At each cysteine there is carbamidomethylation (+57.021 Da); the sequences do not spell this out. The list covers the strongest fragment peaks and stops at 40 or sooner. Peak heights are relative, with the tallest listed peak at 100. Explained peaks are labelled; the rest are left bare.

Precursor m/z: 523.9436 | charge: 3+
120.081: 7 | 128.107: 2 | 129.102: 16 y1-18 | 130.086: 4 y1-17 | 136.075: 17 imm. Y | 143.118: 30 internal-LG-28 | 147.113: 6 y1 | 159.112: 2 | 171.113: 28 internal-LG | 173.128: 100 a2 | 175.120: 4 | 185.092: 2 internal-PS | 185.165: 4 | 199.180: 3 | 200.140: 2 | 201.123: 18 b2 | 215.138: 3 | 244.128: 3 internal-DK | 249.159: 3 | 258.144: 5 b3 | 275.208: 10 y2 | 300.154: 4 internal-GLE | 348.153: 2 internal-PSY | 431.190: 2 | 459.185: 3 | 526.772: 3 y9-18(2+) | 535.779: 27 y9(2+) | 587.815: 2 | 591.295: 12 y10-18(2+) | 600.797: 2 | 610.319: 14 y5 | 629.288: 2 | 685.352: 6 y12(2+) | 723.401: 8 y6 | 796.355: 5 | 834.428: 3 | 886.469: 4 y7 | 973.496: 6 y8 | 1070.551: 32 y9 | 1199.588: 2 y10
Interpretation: SLGLEPSYLGYDKK (high)
Modified residues: none | Precursor mass error: +0.2 ppm | Intensity explained: 88% | Bonds covered: 10 of 13 | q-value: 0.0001

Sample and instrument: Enzyme used for proteolysis: trypsin.